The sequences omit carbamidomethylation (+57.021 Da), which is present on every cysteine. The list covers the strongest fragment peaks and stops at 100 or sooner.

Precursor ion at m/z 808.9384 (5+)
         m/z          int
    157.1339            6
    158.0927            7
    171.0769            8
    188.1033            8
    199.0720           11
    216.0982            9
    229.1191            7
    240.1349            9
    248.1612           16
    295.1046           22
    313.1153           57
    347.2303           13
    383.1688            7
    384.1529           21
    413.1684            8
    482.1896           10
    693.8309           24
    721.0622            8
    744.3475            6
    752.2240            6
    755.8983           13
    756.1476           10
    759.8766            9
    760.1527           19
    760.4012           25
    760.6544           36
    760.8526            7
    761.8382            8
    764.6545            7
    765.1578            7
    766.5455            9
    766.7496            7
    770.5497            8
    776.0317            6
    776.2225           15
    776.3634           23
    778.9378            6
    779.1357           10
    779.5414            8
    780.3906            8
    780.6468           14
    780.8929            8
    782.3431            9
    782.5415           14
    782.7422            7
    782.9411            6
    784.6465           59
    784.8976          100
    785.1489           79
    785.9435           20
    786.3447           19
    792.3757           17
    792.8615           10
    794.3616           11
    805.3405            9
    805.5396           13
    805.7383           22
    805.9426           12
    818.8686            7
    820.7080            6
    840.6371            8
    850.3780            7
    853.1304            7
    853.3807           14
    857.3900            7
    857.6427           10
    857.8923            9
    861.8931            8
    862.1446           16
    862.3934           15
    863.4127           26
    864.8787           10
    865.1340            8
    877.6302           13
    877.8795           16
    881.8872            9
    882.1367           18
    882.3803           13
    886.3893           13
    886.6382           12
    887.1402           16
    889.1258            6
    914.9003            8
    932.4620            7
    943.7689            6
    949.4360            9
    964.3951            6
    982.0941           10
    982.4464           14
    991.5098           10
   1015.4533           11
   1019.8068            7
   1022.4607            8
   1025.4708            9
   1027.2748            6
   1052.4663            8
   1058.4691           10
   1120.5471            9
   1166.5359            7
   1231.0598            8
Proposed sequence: none found
Neutral mass: 4039.656 Da

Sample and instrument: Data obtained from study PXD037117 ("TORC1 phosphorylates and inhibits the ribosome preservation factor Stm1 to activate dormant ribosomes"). Organisms in this study: Saccharomyces cerevisiae and Homo sapiens. Data acquired on Orbitrap Fusion Lumos.